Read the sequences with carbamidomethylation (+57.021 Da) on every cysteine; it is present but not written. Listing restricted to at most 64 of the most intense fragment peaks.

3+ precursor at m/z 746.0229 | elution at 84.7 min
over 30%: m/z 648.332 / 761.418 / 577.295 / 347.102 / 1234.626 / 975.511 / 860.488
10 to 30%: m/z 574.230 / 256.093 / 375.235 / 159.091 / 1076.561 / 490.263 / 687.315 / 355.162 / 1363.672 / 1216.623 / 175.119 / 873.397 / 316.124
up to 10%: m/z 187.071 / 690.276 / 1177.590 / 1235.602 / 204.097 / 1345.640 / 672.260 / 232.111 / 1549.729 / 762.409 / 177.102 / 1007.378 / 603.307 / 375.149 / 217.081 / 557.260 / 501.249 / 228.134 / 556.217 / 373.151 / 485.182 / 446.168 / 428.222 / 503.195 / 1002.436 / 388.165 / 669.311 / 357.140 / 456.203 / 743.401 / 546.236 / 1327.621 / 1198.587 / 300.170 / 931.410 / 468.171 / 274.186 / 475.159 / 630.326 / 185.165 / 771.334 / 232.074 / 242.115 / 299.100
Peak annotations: y1 175.119 | y2 274.186 | y3 375.235 | y4 490.263 | y5 577.295 | y6 648.332 | y7 761.418 | y8 860.488 | y9 975.511 | y10 1076.561 | y12 1234.626 | y13 1363.672 | b2 187.071 | b3 347.102 | b4 446.168 | b5 503.195 | b6 574.230 | b7 687.315 | b8 873.397 | b9 1002.436 | y6-H2O 630.326 | y7-H2O 743.401 | y12-H2O 1216.623 | b5-H2O 485.182 | b6-H2O 556.217 | b7-H2O 669.311 | a6 546.236 | int TD 217.081 | int VGA 228.134 | int AC 232.074 | int IW 300.170 | int WEG 373.151 | int GTTD 375.149 | int ACVG 388.165 | W immonium 159.091
First choice: DACVGAIWEGTTDVLASDTVR (prob. 99%)
Calculated mass: 2235.0478 Da; Error: -0.4 ppm; Bonds covered: 18 of 20; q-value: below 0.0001; Protein: Acyl-CoA dehydrogenase/oxidase C-terminal domain-containing protein (SMACR_04369, A0A8S8ZDQ1); Position in protein: 363-383; Species: Sordaria macrospora; Precursor neutral mass: 2235.047 Da; Order not shown by the fragments: D1-A2, G10-T11

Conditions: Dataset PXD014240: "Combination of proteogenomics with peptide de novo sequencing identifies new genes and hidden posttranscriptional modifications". organism=Sordaria macrospora. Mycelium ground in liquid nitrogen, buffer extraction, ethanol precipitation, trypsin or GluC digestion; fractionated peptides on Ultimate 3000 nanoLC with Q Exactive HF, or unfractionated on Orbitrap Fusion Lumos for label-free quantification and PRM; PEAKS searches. Conditions of this sample: strain: R19027 (wild type); genotype: wild type; genome: PRJNA391581; material: mycelium; time: 7 days; medium: BMM liquid medium; method: trypsin digestion, pH 8. Proteolysis was carried out with trypsin.